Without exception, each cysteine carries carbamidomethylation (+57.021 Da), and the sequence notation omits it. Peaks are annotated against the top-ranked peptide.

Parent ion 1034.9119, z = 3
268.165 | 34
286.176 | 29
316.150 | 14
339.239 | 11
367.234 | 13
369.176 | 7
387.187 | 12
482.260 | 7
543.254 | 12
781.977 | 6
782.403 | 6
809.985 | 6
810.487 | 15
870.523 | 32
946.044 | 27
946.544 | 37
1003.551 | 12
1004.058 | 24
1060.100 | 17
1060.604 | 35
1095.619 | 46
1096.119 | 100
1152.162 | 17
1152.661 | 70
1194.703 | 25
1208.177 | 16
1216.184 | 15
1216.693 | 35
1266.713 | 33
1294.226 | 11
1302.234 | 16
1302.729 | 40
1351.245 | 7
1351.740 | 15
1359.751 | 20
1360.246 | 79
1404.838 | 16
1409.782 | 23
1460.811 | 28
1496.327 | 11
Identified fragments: {"y20^2+ isotope": 1096.119, "y20^2+": 1095.619, "y24^2+ isotope": 1302.729, "y17^2+ isotope": 946.544, "y22^2+ isotope": 1216.693, "y19^2+ isotope": 1060.604, "b3-H2O": 268.165, "y23^2+": 1266.713, "y8": 870.523, "b3": 286.176, "y17^2+": 946.044, "y11": 1194.703, "b19^2+ isotope": 1004.058, "y25^2+": 1359.751, "y21^2+": 1152.162, "y19^2+": 1060.100, "y13": 1404.838, "y24^2+": 1302.234, "y22^2+": 1216.184, "y25-NH3^2+ isotope": 1351.740, "TVD internal": 316.150, "b4-H2O": 367.234, "b19^2+": 1003.551, "ATVD internal": 387.187, "y25-NH3^2+": 1351.245, "b5-H2O": 482.260, "b8-H2O": 782.403}
ID: IATVDATQIALDCIGRPIPNIPIMGALIR
Probability: 99%
PTMs: only the fixed ones; Elemental formula: C137H236N38O39S2; Calculated monoisotopic mass: 3101.7093 Da; Bonds covered: 13 of 28; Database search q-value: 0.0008; Species: Coprothermobacter proteolyticus; Precursor neutral mass: 3101.714 Da

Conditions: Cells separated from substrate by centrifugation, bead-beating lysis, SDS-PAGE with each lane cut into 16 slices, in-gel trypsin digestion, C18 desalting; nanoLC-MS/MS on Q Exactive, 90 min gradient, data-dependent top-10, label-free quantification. Conditions of this sample: organism: SEM1b microbial consortium (Ruminiclostridium thermocellum, Coprothermobacter proteolyticus, Methanothermobacter thermautotrophicus and others); material: cells from culture; medium: spruce cellulose medium; time: 13 h. Enzyme: trypsin. Instrument: Q Exactive, HCD.